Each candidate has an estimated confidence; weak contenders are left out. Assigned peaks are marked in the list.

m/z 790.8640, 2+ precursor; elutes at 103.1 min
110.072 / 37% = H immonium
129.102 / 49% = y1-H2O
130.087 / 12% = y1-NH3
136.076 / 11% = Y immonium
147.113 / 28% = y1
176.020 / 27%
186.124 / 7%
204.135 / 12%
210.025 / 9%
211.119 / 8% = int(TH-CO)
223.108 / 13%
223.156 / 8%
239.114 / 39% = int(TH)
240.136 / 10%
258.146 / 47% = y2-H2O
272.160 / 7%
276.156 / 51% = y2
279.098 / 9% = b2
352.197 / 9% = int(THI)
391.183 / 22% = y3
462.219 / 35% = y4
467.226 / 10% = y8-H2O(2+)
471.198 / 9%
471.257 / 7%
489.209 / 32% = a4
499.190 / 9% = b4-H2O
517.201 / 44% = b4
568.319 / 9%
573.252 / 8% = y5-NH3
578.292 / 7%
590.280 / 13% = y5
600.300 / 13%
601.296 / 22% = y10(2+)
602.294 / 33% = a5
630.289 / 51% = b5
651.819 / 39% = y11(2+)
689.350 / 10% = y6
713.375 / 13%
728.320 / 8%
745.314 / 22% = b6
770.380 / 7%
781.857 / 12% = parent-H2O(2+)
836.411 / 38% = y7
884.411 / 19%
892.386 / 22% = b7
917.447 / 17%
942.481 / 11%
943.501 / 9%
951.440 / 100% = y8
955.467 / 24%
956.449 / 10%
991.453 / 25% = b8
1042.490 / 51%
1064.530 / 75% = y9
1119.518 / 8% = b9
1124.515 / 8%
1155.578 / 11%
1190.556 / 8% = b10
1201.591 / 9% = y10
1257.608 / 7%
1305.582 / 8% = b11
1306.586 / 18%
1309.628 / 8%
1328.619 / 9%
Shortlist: {"YDTHIDFVQADEK": "99%"}
PTMs: none; Chemical formula: C70H101N17O25; Mass error: -1.3 ppm; Intensity explained: 72%; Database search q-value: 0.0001; From protein: Polyamine aminopropyltransferase (speE, O25503); Protein positions: 93-105; Precursor neutral mass: 1579.713 Da; Residues whose order the peaks leave open: Y1-D2
Probable second peptide in the scan: VGGKEEITQVATISANSDHNIGK (3+), giving y2 (204.135), b5 (471.257), y5 (568.319), b6 (600.300), y7 (770.380), y9 (955.467), y10 (1042.490), y11 (1155.578)

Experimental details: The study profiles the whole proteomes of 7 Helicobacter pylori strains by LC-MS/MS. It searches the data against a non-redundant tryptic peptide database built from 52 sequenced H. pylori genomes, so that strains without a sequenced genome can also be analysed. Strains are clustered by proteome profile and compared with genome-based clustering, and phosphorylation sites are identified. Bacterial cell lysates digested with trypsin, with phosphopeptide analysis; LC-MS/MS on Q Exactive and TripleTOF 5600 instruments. For digestion, trypsin was used.